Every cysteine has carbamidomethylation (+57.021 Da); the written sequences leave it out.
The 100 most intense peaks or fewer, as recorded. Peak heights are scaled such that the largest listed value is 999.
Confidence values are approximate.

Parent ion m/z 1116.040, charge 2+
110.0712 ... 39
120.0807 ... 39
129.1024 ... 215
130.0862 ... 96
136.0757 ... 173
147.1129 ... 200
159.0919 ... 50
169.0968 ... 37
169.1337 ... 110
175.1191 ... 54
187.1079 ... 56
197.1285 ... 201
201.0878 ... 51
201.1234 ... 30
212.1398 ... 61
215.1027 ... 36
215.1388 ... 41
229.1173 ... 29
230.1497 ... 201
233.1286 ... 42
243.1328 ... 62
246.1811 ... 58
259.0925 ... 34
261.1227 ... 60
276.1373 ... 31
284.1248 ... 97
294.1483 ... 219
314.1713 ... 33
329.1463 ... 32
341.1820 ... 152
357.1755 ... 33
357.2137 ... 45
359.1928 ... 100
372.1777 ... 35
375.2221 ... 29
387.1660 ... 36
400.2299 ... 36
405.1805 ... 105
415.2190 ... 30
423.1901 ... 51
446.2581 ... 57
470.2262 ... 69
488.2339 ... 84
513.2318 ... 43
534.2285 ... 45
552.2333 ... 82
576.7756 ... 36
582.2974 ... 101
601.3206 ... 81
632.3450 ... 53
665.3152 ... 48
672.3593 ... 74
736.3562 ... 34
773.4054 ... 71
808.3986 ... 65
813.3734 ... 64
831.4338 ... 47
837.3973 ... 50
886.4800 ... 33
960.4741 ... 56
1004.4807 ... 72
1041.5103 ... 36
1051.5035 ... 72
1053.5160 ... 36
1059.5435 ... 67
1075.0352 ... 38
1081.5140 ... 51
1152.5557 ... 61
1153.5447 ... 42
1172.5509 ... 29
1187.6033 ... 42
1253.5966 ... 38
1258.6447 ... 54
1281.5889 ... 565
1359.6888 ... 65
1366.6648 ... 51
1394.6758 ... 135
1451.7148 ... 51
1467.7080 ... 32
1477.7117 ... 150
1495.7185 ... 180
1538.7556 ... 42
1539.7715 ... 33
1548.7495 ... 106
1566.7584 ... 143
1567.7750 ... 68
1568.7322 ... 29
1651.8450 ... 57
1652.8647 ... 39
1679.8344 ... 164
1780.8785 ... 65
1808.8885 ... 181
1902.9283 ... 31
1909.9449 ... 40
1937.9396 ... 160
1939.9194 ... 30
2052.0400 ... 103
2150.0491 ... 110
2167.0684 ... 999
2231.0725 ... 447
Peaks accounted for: 147.1129 = y1 | 294.1483 = y2 | 423.1901 = y3 | 552.2333 = y4 | 665.3152 = y5 | 736.3562 = y6 | 837.3973 = y7 | 1902.9283 = y16 | 215.1027 = b2 | 329.1463 = b3 | 582.2974 = b5 | 808.3986 = b7 | 1081.5140 = b9 | 1152.5557 = b10 | 576.7756 = b10^2 | 1281.5889 = b11 | 1394.6758 = b12 | 1495.7185 = b13 | 1566.7584 = b14 | 1679.8344 = b15 | 1808.8885 = b16 | 1937.9396 = b17 | 129.1024 = y1-H2O | 130.0862 = y1-NH3 | 230.1497 = y2-CH4SO | 276.1373 = y2-H2O | 359.1928 = y3-CH4SO | 405.1805 = y3-H2O | 488.2339 = y4-CH4SO | 534.2285 = y4-H2O | 601.3206 = y5-CH4SO | 672.3593 = y6-CH4SO | 773.4054 = y7-CH4SO | 1359.6888 = y12-CH4SO | 2052.0400 = y18-CH4SO | 1477.7117 = b13-H2O | 1548.7495 = b14-H2O | 960.4741 = b17-H2O^2 | 187.1079 = a2 | 1053.5160 = a9 | 1253.5966 = a11 | 1538.7556 = a14 | 1651.8450 = a15 | 1780.8785 = a16 | 1909.9449 = a17 | 2231.0725 = precursor | 314.1713 = int LAE | 372.1777 = int LEE | 415.2190 = int AEIT | 1539.7715 = a14 13C | 1567.7750 = b14 13C
Best hit: DVNPRPECLAEITALEEM[Oxidation]K
Assignment confidence: 99%
Modifications: oxidation on M18 | Molecular formula: C93H155N25O34S2 | Share of listed intensity explained: 58% | Bonds covered: 14 of 18 | Stretches of unproven order: D1-V2, P4-R5, P6-E7, C8-L9

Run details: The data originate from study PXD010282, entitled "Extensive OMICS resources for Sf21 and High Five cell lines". The study's record names Spodoptera frugiperda and Trichoplusia ni. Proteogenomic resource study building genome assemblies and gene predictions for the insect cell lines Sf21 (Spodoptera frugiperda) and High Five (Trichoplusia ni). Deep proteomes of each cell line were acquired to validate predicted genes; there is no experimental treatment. The sample: strain: Sf21; material: cells; extract: tryptic peptides, high pH reversed-phase prefractionated; method: MaxQuant Andromeda peak list, HCD FTMS. Enzyme used for proteolysis: trypsin. Where isotope peaks gave a fragment's charge, it was converted to its singly charged m/z.